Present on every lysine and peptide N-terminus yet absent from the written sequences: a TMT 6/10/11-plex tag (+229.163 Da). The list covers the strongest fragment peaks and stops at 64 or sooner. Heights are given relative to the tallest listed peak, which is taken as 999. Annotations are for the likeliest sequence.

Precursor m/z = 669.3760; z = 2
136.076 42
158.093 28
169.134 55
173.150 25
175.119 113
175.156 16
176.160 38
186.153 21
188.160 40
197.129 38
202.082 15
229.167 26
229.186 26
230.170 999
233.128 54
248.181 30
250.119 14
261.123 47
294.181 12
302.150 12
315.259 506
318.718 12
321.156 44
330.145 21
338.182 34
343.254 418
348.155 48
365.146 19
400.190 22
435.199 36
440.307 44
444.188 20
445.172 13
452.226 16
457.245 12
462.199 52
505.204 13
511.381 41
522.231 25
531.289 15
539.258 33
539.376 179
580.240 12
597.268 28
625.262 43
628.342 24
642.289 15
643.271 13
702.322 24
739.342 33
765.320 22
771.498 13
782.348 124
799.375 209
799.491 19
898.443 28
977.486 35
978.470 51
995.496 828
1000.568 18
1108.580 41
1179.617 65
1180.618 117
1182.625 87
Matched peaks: 175.119 y1; 338.182 y2; 452.226 y3; 539.258 y4; 702.322 y5; 799.375 y6; 400.190 y6++; 898.443 y7; 995.496 y8; 343.254 b1; 440.307 b2; 539.376 b3; 799.491 b5; 1000.568 b7; 158.093 y1-NH3; 321.156 y2-NH3; 435.199 y3-NH3; 522.231 y4-NH3; 782.348 y6-NH3; 977.486 y8-H2O; 978.470 y8-NH3; 315.259 a1; 511.381 a3; 771.498 a5; 169.134 int. PV-CO; 197.129 int. PV; 202.082 int. SN; 233.128 int. PY-CO; 261.123 int. PY; 294.181 int. PVP; 330.145 int. PYS-H2O; 348.155 int. PYS; 365.146 int. YSN; 457.245 int. PVPY; 462.199 int. PYSN; 625.262 int. PYSNY; 136.076 immonium Y; 230.170 intact tag
ID: IPVPYSNYR
Est. probability: 99%
Alternatives: n/a
PTMs: only the fixed ones | Backbone bonds with an ion: 8 of 8 | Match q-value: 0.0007 | From protein: Alpha-mannosidase (LManII, Q8IPB7) | Location: 520-528 | Measured neutral mass: 1336.737 Da | Residues whose order the peaks leave open: none

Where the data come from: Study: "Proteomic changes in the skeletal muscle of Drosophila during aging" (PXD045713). Organism(s): Drosophila melanogaster. Sample details: run type: fraction series; strain: w1118; material: thorax (skeletal muscle), male; mixed conditions: age 1 week and 8 weeks; fraction: 7. The digesting enzyme was trypsin. Measured on Orbitrap Fusion (HCD).